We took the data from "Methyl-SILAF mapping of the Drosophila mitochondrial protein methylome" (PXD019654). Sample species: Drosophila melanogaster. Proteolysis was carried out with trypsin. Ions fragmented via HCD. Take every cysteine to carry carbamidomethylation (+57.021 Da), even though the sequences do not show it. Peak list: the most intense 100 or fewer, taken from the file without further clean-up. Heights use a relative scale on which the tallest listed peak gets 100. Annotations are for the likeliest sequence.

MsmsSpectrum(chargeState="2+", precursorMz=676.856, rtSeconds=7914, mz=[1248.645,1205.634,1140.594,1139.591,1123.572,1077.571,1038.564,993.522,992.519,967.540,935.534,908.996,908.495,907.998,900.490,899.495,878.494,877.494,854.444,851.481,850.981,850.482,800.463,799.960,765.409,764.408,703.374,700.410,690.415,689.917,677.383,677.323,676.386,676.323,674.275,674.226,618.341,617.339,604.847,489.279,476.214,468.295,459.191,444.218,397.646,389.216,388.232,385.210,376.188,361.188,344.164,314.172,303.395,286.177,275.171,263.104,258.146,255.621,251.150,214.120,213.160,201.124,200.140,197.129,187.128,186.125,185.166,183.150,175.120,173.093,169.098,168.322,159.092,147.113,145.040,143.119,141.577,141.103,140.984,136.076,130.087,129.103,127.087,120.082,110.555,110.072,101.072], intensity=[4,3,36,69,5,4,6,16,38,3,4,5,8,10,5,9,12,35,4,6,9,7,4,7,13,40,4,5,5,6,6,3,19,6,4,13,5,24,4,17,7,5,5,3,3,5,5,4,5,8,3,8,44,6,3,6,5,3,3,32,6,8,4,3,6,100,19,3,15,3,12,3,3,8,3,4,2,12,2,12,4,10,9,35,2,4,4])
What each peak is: [(101.072, "immonium Q"), (120.082, "immonium F"), (175.120, "y1"), (186.125, "a2"), (187.128, "a2 13C"), (214.120, "b2"), (263.104, "internal FD"), (344.164, "b3-NH3"), (361.188, "b3"), (376.188, "internal FDL"), (388.232, "y3"), (459.191, "b4-NH3"), (476.214, "b4"), (489.279, "y4"), (617.339, "y5"), (618.341, "y5 13C"), (764.408, "y6"), (765.409, "y6 13C"), (877.494, "y7"), (878.494, "y7 13C"), (992.519, "y8"), (993.522, "y8 13C"), (1139.591, "y9"), (1140.594, "y9 13C")]
Assignment: NVFDLFQTNVR - confident
Calculated monoisotopic mass: 1351.6884 Da
Share of listed intensity explained: 57%
Cleavages seen: 8 of 10
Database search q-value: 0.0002
Protein: NAD(P)H oxidoreductase RTN4IP1, mitochondrial (Rtn4ip1, Q8IPZ3)
Organism: Drosophila melanogaster
Precursor neutral mass: 1351.697 Da
Order not shown by the fragments: N1-V2, N9-V10